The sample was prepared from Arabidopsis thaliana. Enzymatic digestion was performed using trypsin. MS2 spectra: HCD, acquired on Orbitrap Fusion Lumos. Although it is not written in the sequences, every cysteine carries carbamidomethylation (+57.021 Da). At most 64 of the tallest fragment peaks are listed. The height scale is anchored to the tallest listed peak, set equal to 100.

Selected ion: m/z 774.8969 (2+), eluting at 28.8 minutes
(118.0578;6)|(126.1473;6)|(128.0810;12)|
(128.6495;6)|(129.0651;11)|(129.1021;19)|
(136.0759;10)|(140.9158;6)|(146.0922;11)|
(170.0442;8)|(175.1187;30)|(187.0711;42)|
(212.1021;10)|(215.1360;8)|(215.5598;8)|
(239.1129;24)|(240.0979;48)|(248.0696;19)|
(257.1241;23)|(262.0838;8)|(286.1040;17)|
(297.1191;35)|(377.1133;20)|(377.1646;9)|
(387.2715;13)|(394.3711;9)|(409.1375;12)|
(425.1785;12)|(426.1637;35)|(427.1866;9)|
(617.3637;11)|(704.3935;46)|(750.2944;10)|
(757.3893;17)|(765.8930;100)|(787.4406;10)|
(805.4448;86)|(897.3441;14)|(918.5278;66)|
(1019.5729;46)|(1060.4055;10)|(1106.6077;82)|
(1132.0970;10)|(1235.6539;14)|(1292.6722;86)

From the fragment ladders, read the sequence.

The 2+ precursor at m/z 774.8969 corresponds to a neutral mass of 1547.779 Da.

Start at 19.018 (water plus a proton) and follow the y series from the C-terminus:
y1 175.1187: +156.1009 = R
y3 387.2715: +212.1528 = a gap that could be L/I + V
y5 617.3637: +230.0922 = a gap that could be E + T, or M + V
y6 704.3935: +87.0298 = S
y7 805.4448: +101.0513 = T
y8 918.5278: +113.0830 = L/I
y9 1019.5729: +101.0451 = T
y10 1106.6077: +87.0348 = S
y11 1235.6539: +129.0462 = E
y12 1292.6722: +57.0183 = G
Last y ion to whole peptide (MH+): 256.11 = maybe Q + Q

Putting the steps together: {256.11}GESTLTS{230.0922}{212.1528}R. This is not a full sequence. L = Leu or Ile.

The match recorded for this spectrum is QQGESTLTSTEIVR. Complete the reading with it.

- QQ: calculated 256.117, observed 256.11
- TE: calculated 230.090, observed 230.0922
- IV: calculated 212.152, observed 212.1528
The whole peptide comes to 1547.779 Da, against 1547.779 measured.

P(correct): 0.99
Ions assigned: 175.1187 = y1 | 187.0711 = int. GE | 239.1129 = b2-H2O | 240.0979 = b2-NH3 | 257.1241 = b2 | 297.1191 = b3-NH3 | 387.2715 = y3 | 425.1785 = b4-H2O | 426.1637 = b4-NH3 | 617.3637 = y5 | 704.3935 = y6 | 765.8930 = precursor-H2O++ | 787.4406 = y7-H2O | 805.4448 = y7 | 918.5278 = y8 | 1019.5729 = y9 | 1106.6077 = y10 | 1235.6539 = y11 | 1292.6722 = y12